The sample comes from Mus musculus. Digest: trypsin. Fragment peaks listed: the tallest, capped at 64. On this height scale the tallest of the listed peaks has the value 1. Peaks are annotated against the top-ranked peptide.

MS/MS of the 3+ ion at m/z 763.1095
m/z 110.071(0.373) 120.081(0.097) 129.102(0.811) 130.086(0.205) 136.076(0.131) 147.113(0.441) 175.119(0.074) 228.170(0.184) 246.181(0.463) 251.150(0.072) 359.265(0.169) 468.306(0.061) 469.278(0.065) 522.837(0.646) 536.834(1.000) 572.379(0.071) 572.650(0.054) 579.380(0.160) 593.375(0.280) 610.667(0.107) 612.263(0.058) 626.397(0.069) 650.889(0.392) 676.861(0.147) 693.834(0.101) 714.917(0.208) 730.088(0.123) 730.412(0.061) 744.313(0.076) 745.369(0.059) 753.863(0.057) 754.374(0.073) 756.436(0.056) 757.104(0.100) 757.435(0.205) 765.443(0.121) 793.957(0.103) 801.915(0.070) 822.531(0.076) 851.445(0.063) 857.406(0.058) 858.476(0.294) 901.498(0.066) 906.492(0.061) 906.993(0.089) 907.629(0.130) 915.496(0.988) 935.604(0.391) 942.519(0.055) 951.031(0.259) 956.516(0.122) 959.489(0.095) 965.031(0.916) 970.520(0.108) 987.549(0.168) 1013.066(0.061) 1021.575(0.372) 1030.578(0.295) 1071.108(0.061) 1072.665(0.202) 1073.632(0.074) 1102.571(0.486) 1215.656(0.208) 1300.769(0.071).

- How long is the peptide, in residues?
  Peptide length = 20 residues.

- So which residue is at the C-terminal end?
  That is lysine (K).

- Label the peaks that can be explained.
  147.113 is y1 +K, 246.181 is y2 +V, 359.265 is y3 +I, 572.379 is y5 +NV, 987.549 is y9, 1102.571 is y10 +D, 1215.656 is y11 +I, 676.861 is y12²⁺ +H, 1030.578 is y18²⁺, 730.088 is y19³⁺ +K, 228.170 is b2 +VK, 626.397 is b5 +LER, 935.604 is b8 +PVI, 468.306 is b8²⁺, 1072.665 is b9 +H, 536.834 is b9²⁺, 593.375 is b10²⁺ +I, 1300.769 is b11 +D, 650.889 is b11²⁺, 714.917 is b12²⁺ +Q, 765.443 is b13²⁺ +T, 793.957 is b14²⁺ +G, 858.476 is b15²⁺ +E, 915.496 is b16²⁺ +N, 965.031 is b17²⁺ +V, 1021.575 is b18²⁺ +I, 1071.108 is b19²⁺ +V, 129.102 is y1-H2O, 130.086 is y1-NH3, 970.520 is y9-NH3, 756.436 is b13-H2O²⁺, 906.492 is b16-H2O²⁺, 906.993 is b16-NH3²⁺, 956.516 is b17-NH3²⁺, 1013.066 is b18-NH3²⁺, 757.104 is parent-H2O³⁺, 757.435 is parent-NH3³⁺, 251.150 is int(IH), 110.071 is immonium H

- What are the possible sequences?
  VKLERPVIHIDQTGENVIVK (confidence 99%)